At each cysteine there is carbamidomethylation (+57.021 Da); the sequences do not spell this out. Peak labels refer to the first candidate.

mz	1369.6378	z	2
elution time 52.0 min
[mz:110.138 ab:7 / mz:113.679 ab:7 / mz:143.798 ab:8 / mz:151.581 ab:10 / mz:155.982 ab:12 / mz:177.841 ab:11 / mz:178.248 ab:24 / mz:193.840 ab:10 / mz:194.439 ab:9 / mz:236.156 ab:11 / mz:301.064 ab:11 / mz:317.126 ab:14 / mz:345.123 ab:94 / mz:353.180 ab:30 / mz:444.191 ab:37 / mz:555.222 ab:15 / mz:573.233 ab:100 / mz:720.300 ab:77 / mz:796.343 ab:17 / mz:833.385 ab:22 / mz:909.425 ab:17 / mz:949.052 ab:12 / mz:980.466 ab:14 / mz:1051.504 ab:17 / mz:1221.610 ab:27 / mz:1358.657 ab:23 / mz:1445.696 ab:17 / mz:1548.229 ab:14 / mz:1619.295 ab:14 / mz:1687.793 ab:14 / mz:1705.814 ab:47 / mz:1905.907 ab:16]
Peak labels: {"y7": 796.343, "y8": 909.425, "y9": 980.466, "y10": 1051.504, "y12": 1221.610, "y13": 1358.657, "y14": 1445.696, "y16": 1705.814, "y18": 1905.907, "b3": 345.123, "b4": 444.191, "b5": 573.233, "b6": 720.300, "b7": 833.385, "b5-H2O": 555.222, "a3": 317.126}
Best candidate: (+26.02)-TGCVEFLAEPYSHGLAALGNEDSFK
Est. probability: 0.90
Monoisotopic mass: 2737.2694 Da | Share of listed intensity explained: 73% | Cleavages seen: 13 of 24 | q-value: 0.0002 | Precursor neutral mass: 2737.261 Da | Stretches of unproven order: T1-C3, A8-E9, P10-Y11, G14-L15, G19-K25

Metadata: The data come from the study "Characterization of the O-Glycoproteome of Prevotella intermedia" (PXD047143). Sample origin: Prevotella intermedia ATCC 25611 = DSM 20706. Prevotella intermedia was fractionated into membrane, soluble, detergent-extracted inner membrane and outer membrane vesicle samples to characterise its O-glycoproteome. Some membrane and vesicle samples were partially deglycosylated with trifluoromethanesulfonic acid. Proteins were separated by SDS-PAGE into 12 gel segments, digested and analysed by LC-MS/MS. Cells lysed and fractionated; SDS-PAGE into 12 gel segments, in-gel trypsin digestion; Dionex UHPLC with Orbitrap Fusion Lumos, FAIMS, HCD/CID/ETD/EThcD. Conditions of this sample: strain: ATCC 25611. Protein cleavage by trypsin. Data acquired on Orbitrap Fusion Lumos.